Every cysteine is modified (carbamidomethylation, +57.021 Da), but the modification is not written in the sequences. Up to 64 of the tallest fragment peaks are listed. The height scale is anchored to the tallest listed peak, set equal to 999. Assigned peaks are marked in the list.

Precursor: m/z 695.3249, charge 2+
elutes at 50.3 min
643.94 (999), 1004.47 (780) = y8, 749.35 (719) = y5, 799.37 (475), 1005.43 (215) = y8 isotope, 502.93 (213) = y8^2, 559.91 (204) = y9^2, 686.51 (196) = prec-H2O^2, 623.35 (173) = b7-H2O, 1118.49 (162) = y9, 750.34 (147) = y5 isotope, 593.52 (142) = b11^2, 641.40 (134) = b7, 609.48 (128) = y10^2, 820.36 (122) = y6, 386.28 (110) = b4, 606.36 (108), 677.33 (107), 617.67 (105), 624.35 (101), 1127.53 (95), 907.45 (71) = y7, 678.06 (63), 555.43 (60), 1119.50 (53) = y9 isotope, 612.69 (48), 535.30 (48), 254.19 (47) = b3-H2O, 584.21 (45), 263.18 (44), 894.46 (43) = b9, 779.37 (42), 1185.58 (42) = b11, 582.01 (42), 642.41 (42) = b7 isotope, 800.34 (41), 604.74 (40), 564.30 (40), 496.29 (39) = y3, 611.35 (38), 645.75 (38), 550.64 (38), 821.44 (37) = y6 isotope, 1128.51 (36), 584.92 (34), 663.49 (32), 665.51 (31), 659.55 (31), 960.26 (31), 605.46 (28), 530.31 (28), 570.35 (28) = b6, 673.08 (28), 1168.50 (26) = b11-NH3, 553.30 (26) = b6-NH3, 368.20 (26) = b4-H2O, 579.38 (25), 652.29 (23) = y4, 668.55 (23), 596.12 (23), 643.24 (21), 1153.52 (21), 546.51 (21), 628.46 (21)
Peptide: ATVNPSAPRCMW (confidence 0.99)
Modified residues: only the fixed ones
Share of listed intensity explained: 56%
Backbone bonds with an ion: 9 of 11
Protein: Monocyte differentiation antigen CD14 (CD14, P08571)

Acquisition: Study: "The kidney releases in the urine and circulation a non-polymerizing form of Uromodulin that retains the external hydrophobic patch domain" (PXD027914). The sample under study is from Homo sapiens. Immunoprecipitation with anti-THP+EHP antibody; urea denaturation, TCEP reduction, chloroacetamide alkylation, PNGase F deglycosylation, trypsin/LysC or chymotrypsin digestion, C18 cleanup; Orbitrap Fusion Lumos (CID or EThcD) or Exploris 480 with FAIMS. Sample conditions: method: Orbitrap Fusion Lumos, chymotrypsin digest, CID. The proteins underwent chymotrypsin digestion. Tandem mass spectra were obtained by CID. Fragments were measured at unit resolution, so match them within 0.5 m/z.